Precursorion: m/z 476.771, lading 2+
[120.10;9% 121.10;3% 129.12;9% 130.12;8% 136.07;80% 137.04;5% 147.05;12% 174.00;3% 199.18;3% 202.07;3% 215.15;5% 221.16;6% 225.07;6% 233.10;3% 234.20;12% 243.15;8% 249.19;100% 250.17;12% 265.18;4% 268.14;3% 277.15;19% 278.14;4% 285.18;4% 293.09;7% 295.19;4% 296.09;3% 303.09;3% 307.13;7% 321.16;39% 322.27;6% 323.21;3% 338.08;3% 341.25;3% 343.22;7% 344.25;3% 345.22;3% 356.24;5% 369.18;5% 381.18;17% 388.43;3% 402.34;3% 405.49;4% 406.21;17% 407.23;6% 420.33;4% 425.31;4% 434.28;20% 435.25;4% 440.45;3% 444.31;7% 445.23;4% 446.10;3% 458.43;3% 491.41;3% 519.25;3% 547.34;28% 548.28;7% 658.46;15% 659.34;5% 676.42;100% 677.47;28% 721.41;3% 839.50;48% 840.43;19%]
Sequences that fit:
1. LYELISSK: 99%
Modified residues: none | Chemical formula: C44H73N9O14 | Bonds covered: 7 of 7 | Organism: Ruminiclostridium cellulolyticum | Observed mass: 951.527 Da
Fragment annotation: y1 = 147.05 | y2 = 234.20 | y3 = 321.16 | y4 = 434.28 | y5 = 547.34 | y6 = 676.42 | y7 = 839.50 | b2 = 277.15 | b3 = 406.21 | b4 = 519.25 | y1-18 = 129.12 | y6-18 = 658.46 | a2 = 249.19 | Imm-Y = 136.07 | b3 13C = 407.23 | y4 13C = 435.25 | y5 13C = 548.28 | y6 13C = 677.47 | y7 13C = 840.43

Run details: Sample details: organism: Ruminiclostridium cellulolyticum + Desulfovibrio vulgaris + Methanospirillum hungatei + Methanosaeta concilii; strain: H10 + Hildenborough + JF-1 + GP6; material: cells (quad-culture cell pellet); medium: modified VM medium with 10 g/L cellulose. The digestion used trypsin. Instrument and fragmentation method: LTQ Orbitrap Elite, HCD. Fragment m/z values are accurate only to about 0.5.